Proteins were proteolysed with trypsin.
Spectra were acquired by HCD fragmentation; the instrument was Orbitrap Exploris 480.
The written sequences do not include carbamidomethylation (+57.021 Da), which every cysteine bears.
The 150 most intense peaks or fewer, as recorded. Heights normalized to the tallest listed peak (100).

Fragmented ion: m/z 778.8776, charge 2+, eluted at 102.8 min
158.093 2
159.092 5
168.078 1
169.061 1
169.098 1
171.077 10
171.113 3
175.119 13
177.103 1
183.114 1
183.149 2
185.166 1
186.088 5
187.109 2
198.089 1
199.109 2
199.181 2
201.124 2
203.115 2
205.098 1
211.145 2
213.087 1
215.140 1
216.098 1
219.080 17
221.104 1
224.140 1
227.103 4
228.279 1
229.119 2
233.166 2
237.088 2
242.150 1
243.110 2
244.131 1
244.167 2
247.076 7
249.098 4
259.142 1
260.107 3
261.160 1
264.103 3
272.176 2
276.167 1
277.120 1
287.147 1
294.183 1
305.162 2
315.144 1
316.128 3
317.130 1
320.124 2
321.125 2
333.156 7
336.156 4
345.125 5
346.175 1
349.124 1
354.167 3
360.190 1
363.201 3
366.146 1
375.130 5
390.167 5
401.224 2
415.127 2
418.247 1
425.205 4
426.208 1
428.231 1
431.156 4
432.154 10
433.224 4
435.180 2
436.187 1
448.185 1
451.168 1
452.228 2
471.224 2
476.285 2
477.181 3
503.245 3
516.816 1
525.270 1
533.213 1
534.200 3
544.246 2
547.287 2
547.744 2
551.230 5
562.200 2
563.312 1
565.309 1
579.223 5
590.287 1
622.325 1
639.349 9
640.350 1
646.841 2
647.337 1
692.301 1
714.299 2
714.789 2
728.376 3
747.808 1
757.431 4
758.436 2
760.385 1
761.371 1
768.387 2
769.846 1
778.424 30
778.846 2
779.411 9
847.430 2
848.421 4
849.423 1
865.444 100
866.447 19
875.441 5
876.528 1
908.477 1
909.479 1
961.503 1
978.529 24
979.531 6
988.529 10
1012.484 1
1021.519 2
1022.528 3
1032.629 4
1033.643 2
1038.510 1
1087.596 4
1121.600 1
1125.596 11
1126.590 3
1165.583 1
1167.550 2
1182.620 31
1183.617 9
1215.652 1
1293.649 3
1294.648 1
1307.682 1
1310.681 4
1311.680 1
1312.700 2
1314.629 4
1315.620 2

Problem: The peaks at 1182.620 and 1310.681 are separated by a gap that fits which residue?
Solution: Gap 128.061: glutamine (Q), residue mass 128.059.

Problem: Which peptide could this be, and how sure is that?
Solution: {"DMQGFIPEYLSTR": 0.99}

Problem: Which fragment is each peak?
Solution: 158.09 y1-17; 175.12 y1; 177.10 int. GF-28; 183.11 int. LS-18; 183.15 int. IP-28; 186.09 int. QG; 199.11 int. PE-28; 201.12 int. LS; 205.10 int. GF; 211.15 int. IP; 219.08 a2; 227.10 int. PE; 233.17 int. FI-28; 247.08 b2; 259.14 y2-17; 260.11 int. MQ; 261.16 int. FI; 276.17 y2; 317.13 int. MQG; 333.16 int. QGF; 346.18 y3-17; 363.20 y3; 375.13 b3; 390.17 int. PEY; 415.13 b4-17; 432.15 b4; 433.22 y7(2+); 476.29 y4; 551.23 a5; 562.20 b5-17; 579.22 b5; 590.29 int. PEYLS; 622.33 y5-17; 639.35 y5; 640.35 y5 13C; 646.84 y11-18(2+); 647.34 y11-18(2+) 13C; 692.30 b6; 768.39 y6; 847.43 y7-18; 848.42 y7-17; 849.42 y7-17 13C; 865.44 y7; 866.45 y7 13C; 961.50 y8-17; 978.53 y8; 979.53 y8 13C; 1125.60 y9; 1126.59 y9 13C; 1165.58 y10-17; 1182.62 y10; 1183.62 y10 13C; 1293.65 y11-17; 1294.65 y11-17 13C; 1310.68 y11; 1311.68 y11 13C

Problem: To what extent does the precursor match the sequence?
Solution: theoretical_mz=778.8743; error=+4.2 ppm.

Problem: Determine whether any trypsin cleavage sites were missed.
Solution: No.

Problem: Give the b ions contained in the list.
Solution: b2, b3, b4, b5 and b6.